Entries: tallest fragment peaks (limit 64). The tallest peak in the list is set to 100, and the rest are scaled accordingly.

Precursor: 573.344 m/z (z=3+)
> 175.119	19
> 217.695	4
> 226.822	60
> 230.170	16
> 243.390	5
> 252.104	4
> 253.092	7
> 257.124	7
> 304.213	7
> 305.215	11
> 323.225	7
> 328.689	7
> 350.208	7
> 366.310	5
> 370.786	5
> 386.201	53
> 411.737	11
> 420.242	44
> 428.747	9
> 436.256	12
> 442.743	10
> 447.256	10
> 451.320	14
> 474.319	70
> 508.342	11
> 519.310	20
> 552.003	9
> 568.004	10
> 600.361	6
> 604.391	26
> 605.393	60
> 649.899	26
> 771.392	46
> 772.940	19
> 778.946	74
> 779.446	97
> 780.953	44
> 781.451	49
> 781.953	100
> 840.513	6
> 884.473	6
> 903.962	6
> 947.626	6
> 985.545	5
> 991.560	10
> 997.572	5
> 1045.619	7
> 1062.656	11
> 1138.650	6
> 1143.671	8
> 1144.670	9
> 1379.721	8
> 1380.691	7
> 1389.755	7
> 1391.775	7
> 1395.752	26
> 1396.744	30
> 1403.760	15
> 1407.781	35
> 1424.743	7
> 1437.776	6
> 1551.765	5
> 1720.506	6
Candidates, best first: {"[TMTpro]-DVHDILNK[TMTpro]R": "almost certain"}
PTMs: a TMTpro tag on the N-terminus and a TMTpro tag on K8; Backbone bonds with an ion: 8 of 8; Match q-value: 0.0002
Explained peaks: 474.319 y5++, 386.201 b4++, 771.392 b4, 420.242 b1, 649.899 y8++, 519.310 b2, 175.119 y1, 305.215 whole tag, 1062.656 y6, 442.743 b5++, 1045.619 y6-NH3, 304.213 y2++, 328.689 b3++, 947.626 y5, 600.361 y7++, 884.473 b5, 997.572 b6

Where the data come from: The peptides result from digestion with trypsin. Instrument for these spectra: Orbitrap Fusion Lumos.